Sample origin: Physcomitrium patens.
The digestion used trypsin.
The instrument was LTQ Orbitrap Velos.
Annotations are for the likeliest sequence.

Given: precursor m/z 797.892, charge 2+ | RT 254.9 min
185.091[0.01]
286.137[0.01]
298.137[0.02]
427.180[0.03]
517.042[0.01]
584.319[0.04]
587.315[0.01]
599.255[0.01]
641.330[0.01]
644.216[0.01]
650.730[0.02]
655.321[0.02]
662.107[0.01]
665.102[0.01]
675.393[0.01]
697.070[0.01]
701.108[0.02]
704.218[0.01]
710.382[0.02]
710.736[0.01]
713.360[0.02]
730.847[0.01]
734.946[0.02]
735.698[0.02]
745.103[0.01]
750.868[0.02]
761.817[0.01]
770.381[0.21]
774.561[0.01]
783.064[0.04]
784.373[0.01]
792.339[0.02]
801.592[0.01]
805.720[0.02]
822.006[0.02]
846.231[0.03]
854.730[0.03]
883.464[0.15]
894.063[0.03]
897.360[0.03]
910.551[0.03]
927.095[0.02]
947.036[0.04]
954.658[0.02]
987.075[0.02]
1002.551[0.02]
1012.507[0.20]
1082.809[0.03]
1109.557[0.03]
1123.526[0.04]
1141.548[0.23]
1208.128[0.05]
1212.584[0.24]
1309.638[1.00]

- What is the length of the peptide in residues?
  Number of residues: 14.

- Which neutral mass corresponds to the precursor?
  (m/z − 1.00728) × 2 = 1593.769 Da.

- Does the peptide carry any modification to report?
  Yes, the peptide bears acetylation on the N-terminus.

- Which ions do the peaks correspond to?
  185.09 b2 | 286.14 b3 | 298.14 internal PAE | 427.18 internal PAEE | 584.32 y4 | 655.32 y11(2+) | 713.36 y5 | 770.38 y6 | 883.46 y7 | 1012.51 y8 | 1141.55 y9 | 1212.58 y10 | 1309.64 y11

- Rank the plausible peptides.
  (+42.01)-AATPAEELGEFYVR (prob. 99%)

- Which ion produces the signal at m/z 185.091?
  The peak at m/z 185.091 comes from b2, that is, the first 2 residues (AA), charge 1+.